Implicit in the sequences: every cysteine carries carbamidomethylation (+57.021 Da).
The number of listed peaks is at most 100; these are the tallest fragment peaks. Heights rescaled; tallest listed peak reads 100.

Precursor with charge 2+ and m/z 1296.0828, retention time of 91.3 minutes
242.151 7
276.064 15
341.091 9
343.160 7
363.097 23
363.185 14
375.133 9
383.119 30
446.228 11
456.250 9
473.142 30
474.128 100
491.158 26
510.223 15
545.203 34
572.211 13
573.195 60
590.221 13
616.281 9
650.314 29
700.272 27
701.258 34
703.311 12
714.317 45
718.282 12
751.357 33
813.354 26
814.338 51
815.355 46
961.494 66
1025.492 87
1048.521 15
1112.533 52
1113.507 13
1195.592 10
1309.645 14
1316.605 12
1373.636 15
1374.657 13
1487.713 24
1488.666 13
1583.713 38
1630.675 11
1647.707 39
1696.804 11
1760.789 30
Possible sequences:
1) QSCDVQLLCNGGFSPLTGFM[+15.9949]SEK	99%
Mods: oxidation on M20
Error: +0.3 ppm
Backbone bonds with an ion: 14 of 22
Protein's organism: Phaeocystis antarctica
Neutral mass: 2590.151 Da
Assignments: y3 (363.185) | y4 (510.223) | y6 (714.317) | y7 (815.355) | y9 (1025.492) | y10 (1112.533) | y12 (1316.605) | y13 (1373.636) | y14 (1487.713) | y15 (1647.707) | y16 (1760.789) | b4 (491.158) | b5 (590.221) | b6 (718.282) | y6-CH4SO (650.314) | y7-CH4SO (751.357) | y9-CH4SO (961.494) | y10-CH4SO (1048.521) | y11-CH4SO (1195.592) | y13-CH4SO (1309.645) | y15-CH4SO (1583.713) | y15-NH3 (1630.675) | y16-CH4SO (1696.804) | b4-H2O (473.142) | b4-NH3 (474.128) | b5-H2O (572.211) | b5-NH3 (573.195) | b6-H2O (700.272) | b6-NH3 (701.258) | b7-H2O (813.354) | b7-NH3 (814.338) | int QL (242.151) | int CD (276.064) | int DVQ (343.160) | int SCD (363.097) | int CDV (375.133)

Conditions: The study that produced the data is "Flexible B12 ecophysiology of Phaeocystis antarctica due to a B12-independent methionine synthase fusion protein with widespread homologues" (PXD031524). The sample material stems from Phaeocystis antarctica. Protease for the digest: trypsin. Data acquired on Q Exactive.